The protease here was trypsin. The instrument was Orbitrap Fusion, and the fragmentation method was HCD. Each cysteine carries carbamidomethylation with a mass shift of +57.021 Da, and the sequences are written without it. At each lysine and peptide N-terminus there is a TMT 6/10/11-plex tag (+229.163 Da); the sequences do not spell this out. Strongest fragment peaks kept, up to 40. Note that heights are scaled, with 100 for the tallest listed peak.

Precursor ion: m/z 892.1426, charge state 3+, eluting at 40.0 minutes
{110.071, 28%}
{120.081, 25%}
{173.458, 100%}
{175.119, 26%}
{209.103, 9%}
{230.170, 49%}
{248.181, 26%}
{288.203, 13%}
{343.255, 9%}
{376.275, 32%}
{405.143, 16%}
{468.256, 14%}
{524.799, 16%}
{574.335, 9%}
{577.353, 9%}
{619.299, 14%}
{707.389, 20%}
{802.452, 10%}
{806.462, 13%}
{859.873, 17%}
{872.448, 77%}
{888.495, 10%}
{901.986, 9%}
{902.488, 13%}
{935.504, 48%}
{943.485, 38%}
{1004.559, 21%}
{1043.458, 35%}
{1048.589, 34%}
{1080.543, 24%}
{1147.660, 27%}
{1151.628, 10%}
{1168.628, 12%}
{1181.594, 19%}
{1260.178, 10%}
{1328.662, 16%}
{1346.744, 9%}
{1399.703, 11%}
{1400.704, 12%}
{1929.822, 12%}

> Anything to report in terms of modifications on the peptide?
No modification to report.

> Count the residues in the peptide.
Its length is 22 residues.

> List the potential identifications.
VFTTQELVQAFTHAPATLEADR (confident)

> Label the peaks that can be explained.
175.119 (y1); 872.448 (y8); 943.485 (y9); 1080.543 (y10); 1181.594 (y11); 1328.662 (y12); 1399.703 (y13); 577.353 (b3); 806.462 (b5); 935.504 (b6); 1048.589 (b7); 1147.660 (b8); 1346.744 (b10); 901.986 (b14^2); 209.103 (int. HA); 110.071 (H immonium); 120.081 (F immonium); 230.170 (intact tag); 902.488 (b14^2+i); 1400.704 (y13+i)

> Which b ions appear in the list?
b3, b5, b6, b7, b8, b10 and b14.